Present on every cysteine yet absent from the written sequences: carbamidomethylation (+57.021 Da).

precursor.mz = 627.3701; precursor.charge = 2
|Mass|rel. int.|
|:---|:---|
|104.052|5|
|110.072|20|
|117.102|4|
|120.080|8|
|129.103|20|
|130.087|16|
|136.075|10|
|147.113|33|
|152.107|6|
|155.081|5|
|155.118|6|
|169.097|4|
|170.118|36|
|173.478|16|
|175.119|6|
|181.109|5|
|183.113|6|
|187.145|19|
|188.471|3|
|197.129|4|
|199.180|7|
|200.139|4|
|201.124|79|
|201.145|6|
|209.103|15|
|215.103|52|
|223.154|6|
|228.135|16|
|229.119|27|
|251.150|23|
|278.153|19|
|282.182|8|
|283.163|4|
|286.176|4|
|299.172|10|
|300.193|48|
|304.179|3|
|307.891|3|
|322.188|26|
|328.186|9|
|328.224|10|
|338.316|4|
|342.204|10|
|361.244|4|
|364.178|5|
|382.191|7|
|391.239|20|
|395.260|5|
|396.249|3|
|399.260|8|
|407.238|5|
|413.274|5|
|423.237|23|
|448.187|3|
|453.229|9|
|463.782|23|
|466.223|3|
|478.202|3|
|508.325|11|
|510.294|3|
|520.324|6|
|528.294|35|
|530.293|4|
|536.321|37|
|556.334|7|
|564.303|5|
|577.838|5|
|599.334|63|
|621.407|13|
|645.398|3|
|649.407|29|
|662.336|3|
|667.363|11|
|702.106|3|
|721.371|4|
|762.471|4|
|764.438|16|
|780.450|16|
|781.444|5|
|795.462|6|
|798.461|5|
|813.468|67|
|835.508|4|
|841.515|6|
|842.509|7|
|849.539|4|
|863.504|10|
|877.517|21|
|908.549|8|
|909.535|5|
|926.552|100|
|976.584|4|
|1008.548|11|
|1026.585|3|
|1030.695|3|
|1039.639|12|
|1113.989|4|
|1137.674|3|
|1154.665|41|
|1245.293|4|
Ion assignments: 147.113 y1 +K, 278.153 y2 +M, 391.239 y3 +L, 528.294 y4 +H, 599.334 y5 +A, 813.468 y6 +K(+86.04), 407.238 y6++, 926.552 y7 +L, 463.782 y7++, 1039.639 y8 +I, 520.324 y8++, 1154.665 y9 +D, 577.838 y9++, 215.103 b2 +VD, 328.186 b3 +I, 863.504 b7, 976.584 b8 +L, 129.103 y1-H2O, 130.087 y1-NH3, 909.535 y7-NH3, 300.193 a3, 835.508 a7, 181.109 AH-CO internal, 201.124 DI-CO internal, 209.103 AH internal, 223.154 HL-CO internal, 229.119 DI internal, 251.150 HL internal, 286.176 K(+86.04)A internal, 322.188 AHL internal, 328.224 LK(+86.04) internal, 342.204 DIL internal, 382.191 HLM internal, 399.260 LK(+86.04)A internal, 423.237 K(+86.04)AH internal, 453.229 AHLM internal, 536.321 LK(+86.04)AH internal, 556.334 DILK(+86.04) internal, 104.052 imm. M, 110.072 imm. H
Likeliest peptide: VDILK(+86.04)AHLMK 90%
Chemical formula: C57H100N14O15S; Calculated monoisotopic mass: 1252.7213 Da; Precursor mass error: +3.4 ppm; Bond coverage: 9 of 9; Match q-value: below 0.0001; Protein match: Protein phosphatase 3 catalytic subunit alpha (Ppp3ca, P63328); Location: 43-52; Precursor neutral mass: 1252.726 Da

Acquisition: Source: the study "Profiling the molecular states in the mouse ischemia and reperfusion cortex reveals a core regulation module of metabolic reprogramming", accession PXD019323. This sample is of Mus musculus origin. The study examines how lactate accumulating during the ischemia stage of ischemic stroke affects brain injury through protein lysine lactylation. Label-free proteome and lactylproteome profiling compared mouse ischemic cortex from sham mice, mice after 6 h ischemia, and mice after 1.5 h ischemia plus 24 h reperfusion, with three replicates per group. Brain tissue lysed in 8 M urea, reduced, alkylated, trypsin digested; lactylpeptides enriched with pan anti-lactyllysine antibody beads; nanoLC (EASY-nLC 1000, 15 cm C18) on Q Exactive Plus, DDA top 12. Enzyme: trypsin. Setup: Q Exactive Plus, HCD.